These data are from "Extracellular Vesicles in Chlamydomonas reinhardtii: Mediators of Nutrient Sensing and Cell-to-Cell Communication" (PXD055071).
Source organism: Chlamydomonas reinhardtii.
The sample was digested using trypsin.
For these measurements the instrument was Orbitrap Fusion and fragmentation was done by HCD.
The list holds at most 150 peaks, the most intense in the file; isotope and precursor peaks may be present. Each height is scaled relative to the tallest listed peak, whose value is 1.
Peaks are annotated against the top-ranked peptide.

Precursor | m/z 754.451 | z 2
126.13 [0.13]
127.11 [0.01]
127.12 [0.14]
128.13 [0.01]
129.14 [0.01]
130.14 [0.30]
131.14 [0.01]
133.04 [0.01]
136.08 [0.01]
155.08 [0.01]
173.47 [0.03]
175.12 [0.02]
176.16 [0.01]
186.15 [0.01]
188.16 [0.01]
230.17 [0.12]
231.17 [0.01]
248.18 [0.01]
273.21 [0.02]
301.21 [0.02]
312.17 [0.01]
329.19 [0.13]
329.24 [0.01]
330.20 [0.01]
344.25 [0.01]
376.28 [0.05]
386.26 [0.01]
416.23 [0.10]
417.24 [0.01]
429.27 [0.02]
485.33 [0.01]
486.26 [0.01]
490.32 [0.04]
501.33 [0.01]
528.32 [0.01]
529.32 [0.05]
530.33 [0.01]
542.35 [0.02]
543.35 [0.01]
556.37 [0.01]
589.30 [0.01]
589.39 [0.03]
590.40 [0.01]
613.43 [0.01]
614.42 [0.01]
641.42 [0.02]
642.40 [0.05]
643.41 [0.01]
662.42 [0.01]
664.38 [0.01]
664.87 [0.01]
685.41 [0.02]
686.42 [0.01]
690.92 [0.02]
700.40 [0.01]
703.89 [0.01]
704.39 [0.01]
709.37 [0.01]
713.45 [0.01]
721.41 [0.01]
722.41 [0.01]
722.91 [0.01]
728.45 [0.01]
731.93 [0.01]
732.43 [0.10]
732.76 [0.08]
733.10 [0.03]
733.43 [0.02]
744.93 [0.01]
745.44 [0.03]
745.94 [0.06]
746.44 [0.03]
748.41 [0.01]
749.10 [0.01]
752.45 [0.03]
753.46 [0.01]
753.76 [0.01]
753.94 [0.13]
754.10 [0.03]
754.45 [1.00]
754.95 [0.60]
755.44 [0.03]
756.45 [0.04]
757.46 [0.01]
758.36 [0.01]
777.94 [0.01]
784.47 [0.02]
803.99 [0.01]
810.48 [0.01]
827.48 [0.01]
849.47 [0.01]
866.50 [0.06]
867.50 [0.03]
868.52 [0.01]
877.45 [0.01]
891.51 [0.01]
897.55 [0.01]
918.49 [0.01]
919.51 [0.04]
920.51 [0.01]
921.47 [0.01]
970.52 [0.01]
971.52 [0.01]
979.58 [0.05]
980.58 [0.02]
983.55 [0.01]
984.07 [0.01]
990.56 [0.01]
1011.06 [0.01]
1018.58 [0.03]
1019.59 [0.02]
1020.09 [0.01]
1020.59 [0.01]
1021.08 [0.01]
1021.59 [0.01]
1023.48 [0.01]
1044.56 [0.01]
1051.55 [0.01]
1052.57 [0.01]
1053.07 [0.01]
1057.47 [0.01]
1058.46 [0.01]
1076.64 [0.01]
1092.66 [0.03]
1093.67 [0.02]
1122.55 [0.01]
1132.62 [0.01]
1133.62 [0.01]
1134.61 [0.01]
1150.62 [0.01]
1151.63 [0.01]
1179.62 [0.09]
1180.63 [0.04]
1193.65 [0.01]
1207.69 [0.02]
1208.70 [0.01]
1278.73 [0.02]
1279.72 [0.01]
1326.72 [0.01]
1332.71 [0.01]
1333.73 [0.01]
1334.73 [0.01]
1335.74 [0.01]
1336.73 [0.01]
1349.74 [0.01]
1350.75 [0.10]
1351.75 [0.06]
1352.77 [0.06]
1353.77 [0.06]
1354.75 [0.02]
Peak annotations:
126.13: tag reporter
127.12: tag reporter
128.13: tag reporter
129.14: tag reporter
130.14: tag reporter
131.14: tag reporter
136.08: immonium Y
230.17: intact tag
231.17: intact tag isotope
273.21: a1
301.21: b1
376.28: y1
416.23: b2
417.24: b2 isotope
490.32: y2
501.33: a3
529.32: b3
589.39: y3
590.40: y3 isotope
642.40: b4
643.41: b4 isotope
728.45: a5
745.44: prec-18^2
745.94: prec-17^2
746.44: prec-17^2 isotope
752.45: y4
753.46: y4 isotope
754.45: prec^2
754.95: prec^2 isotope
755.44: prec^2 2nd isotope
756.45: b5
757.46: b5 isotope
849.47: y5-17
866.50: y5
867.50: y5 isotope
919.51: b6
920.51: b6 isotope
979.58: y6
980.58: y6 isotope
1018.58: b7
1019.59: b7 isotope
1020.59: b7 2nd isotope
1021.59: b7 3rd isotope
1092.66: y7
1132.62: b8
1207.69: y8
1208.70: y8 isotope
Interpretation: [+229.1629]-ADIINYVNK[+229.1629], 99%
PTMs: a TMT 6/10/11-plex tag on the N-terminus and a TMT 6/10/11-plex tag on K9; Formula: C63[13C]8H116N14[15N]2O19; Monoisotopic mass: 1506.8812 Da; Cleavages seen: 8 of 8; Source protein: Uncharacterized protein (CHLRE_07g321400v5, A0A2K3DJ22); Location: 236-244; Precursor neutral mass: 1506.887 Da